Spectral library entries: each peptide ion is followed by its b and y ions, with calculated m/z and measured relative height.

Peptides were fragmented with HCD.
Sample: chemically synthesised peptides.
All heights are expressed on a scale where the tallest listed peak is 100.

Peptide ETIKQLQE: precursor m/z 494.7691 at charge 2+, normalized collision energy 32
148.060;100 = y(1)
645.357;38 = y(5)
713.419;30 = b(6)
758.441;24 = y(6)
472.277;22 = b(4)
231.098;21 = b(2)
600.335;20 = b(5)
276.119;16 = y(2)

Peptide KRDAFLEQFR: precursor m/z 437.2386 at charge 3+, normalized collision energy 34
579.289;100 = y(4)
450.246;72 = y(3)
175.119;55 = y(1)
618.336;46 = b(5)
322.187;32 = y(2)
692.373;27 = y(5)
309.672;16 = b(5)²⁺
471.267;16 = b(4)
366.214;8 = b(6)²⁺
400.230;8 = b(3)
731.420;8 = b(6)
236.137;5 = b(4)²⁺
200.619;3 = b(3)²⁺
285.203;3 = b(2)
430.735;3 = b(7)²⁺
860.462;3 = b(7)
346.690;2 = y(5)²⁺
225.627;1 = y(3)²⁺
839.441;1 = y(6)

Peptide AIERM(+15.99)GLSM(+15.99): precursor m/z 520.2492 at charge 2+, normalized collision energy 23
166.053;100 = y(1)
787.413;74 = b(7)
253.085;55 = y(2)
855.370;53 = y(7)
874.445;45 = b(8)
726.327;27 = y(6)
185.128;20 = b(2)
428.189;10 = y(7)²⁺
437.726;7 = b(8)²⁺
470.272;7 = b(4)
484.731;6 = y(8)²⁺
617.308;6 = b(5)
366.169;5 = y(3)
423.191;5 = y(4)
674.329;5 = b(6)
314.171;4 = b(3)
570.226;3 = y(5)

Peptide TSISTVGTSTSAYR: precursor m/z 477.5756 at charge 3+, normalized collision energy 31
189.087;100 = b(2)
175.119;51 = y(1)
496.251;41 = y(4)
597.299;24 = y(5)
409.219;22 = y(3)
842.400;16 = y(8)
684.331;15 = y(6)
338.182;12 = y(2)
1093.537;12 = b(12)
302.171;10 = b(3)
389.203;7 = b(4)
785.379;7 = y(7)
521.762;6 = y(10)²⁺

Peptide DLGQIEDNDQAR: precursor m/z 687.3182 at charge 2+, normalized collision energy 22
847.354;100 = y(7)
414.198;70 = b(4)
960.438;70 = y(8)
573.263;57 = y(10)²⁺
527.282;44 = b(5)
229.118;41 = b(2)
718.311;36 = y(6)
544.752;14 = y(9)²⁺
1145.518;14 = y(10)
603.284;12 = y(5)
656.325;11 = b(6)
286.140;10 = b(3)
246.156;8 = y(2)
175.119;7 = y(1)
374.215;7 = y(3)
480.723;7 = y(8)²⁺
489.242;7 = y(4)
629.805;5 = y(11)²⁺
1128.480;4 = b(10)
771.352;3 = b(7)
1088.497;3 = y(9)
885.395;1 = b(8)
1000.422;1 = b(9)
1199.517;1 = b(11)

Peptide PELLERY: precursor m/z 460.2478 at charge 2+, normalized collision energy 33
693.393;100 = y(5)
822.436;89 = y(6)
227.103;49 = b(2)
580.309;39 = y(4)
467.225;15 = y(3)
338.182;11 = y(2)
340.187;11 = b(3)
182.081;6 = y(1)
369.711;3 = b(6)²⁺

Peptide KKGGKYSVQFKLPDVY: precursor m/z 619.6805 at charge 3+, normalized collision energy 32
182.081;100 = y(1)
129.102;74 = b(2)²⁺
682.906;26 = b(12)²⁺
493.229;22 = y(4)
838.480;21 = b(15)²⁺
788.946;20 = b(14)²⁺
281.150;16 = y(2)
626.364;10 = b(11)²⁺
424.753;9 = b(8)²⁺
257.197;8 = b(2)
800.922;7 = y(14)²⁺
864.970;7 = y(15)²⁺
881.477;7 = y(7)
499.335;6 = b(5)
562.317;6 = b(10)²⁺
606.313;6 = y(5)
848.499;6 = b(8)
488.782;5 = b(9)²⁺
734.408;5 = y(6)
371.240;4 = b(4)
662.398;4 = b(6)
1108.604;4 = y(9)
1123.626;4 = b(10)
186.124;3 = b(4)²⁺
375.219;3 = b(7)²⁺
731.432;3 = b(13)²⁺
749.430;3 = b(7)
1009.535;3 = y(8)
331.703;2 = b(6)²⁺
554.805;2 = y(9)²⁺
598.322;2 = y(10)²⁺
976.557;2 = b(9)
1195.636;2 = y(10)
1251.721;2 = b(11)
314.219;1 = b(3)
772.411;1 = y(13)²⁺
1364.805;1 = b(12)

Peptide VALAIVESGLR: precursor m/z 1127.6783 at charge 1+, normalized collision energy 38
355.234;100 = b(4)
284.197;90 = b(3)
432.257;45 = y(4)
175.119;44 = y(1)
171.113;26 = b(2)
468.318;26 = b(5)
345.224;7 = y(3)
567.386;6 = b(6)
561.299;5 = y(5)
660.367;5 = y(6)
288.203;3 = y(2)
773.452;3 = y(7)
844.489;3 = y(8)
957.573;2 = y(9)
696.429;1 = b(7)
783.461;1 = b(8)